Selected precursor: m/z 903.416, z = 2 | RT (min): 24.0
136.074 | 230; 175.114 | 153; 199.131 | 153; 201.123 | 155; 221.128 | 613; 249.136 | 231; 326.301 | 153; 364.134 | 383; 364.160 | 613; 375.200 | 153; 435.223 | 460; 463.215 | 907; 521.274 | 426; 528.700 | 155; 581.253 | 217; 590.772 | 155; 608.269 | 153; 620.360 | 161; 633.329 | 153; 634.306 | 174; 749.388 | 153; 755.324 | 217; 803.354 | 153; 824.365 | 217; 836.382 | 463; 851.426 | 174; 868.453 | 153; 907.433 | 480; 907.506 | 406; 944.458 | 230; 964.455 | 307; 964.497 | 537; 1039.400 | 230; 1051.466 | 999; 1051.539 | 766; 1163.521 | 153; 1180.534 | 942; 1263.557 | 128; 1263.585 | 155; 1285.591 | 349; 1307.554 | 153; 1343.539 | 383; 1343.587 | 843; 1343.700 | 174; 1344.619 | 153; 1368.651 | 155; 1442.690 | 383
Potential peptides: {"TFDVYESGASEVTSSAR": 0.99}
Elemental formula: C76H116N20O31 | Calculated monoisotopic mass: 1804.8115 Da | Share of listed intensity explained: 42% | Cleavages seen: 8 of 16 | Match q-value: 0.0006 | From protein: Peptidase M60 domain-containing protein (X801_06948, A0A1S8WRW9) | Location: 591-607 | Neutral mass: 1804.817 Da
Interpreted peaks:
- y12, 1180.534
- b4, 463.215
- y13, 1343.587
- a2, 221.128
- y9, 907.433
- a4, 435.223
- y5, 521.274
- y14, 1442.690
- y10, 964.455
- imm Y, 136.074
- b6, 755.324
- y12++, 590.772
- b5-H2O, 608.269
- y7, 749.388
- y12-NH3, 1163.521

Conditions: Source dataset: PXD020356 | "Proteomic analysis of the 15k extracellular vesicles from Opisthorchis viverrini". The biological source of the sample is Opisthorchis viverrini. 15k EVs trypsin-shaved for surface peptides; sonicated to release cargo; pellet solubilised in Triton X-100/SDS for membrane proteins; SDS-PAGE in-gel digestion; Zip-Tip desalting; nanoLC C18 3-40% acetonitrile gradient; TripleTOF 6600 positive-mode IDA. Conditions of this sample: material: extracellular vesicles pelleting at 15,000 g (microvesicles); extract: EV cargo (luminal) proteins. Peptides were generated by digestion with trypsin. Spectra were acquired on TripleTOF 6600.